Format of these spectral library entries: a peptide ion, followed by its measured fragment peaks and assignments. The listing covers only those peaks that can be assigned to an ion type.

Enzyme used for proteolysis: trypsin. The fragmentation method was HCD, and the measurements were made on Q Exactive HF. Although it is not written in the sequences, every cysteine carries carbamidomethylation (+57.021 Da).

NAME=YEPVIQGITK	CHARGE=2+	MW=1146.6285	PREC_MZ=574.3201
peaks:
101.0712;121 [imm(Q)]  102.0554;186 [imm(E)]  129.1023;224 [y1-H2O]  130.0866;161 [y1-NH3]
136.0758;1000 [imm(Y)]  143.1181;141 [int(GI-CO)]  147.1126;210 [y1]  169.1334;411 [int(PV-CO)]
171.1127;73 [int(GI)]  197.1284;292 [int(PV)]  248.1597;74 [y2]  265.1182;585 [a2]
293.1138;163 [b2]  299.1711;79 [int(IQG)]  310.2117;67 [int(PVI)]  418.2665;109 [y4]
428.2679;367 [y8^2]  495.2898;108 [int(PVIQG)]  546.3243;138 [y5]  608.3758;65 [int(PVIQGI)]
659.4078;415 [y6]  758.4798;152 [y7]  855.5301;349 [y8]
//
Assignment confidence: very high, 99%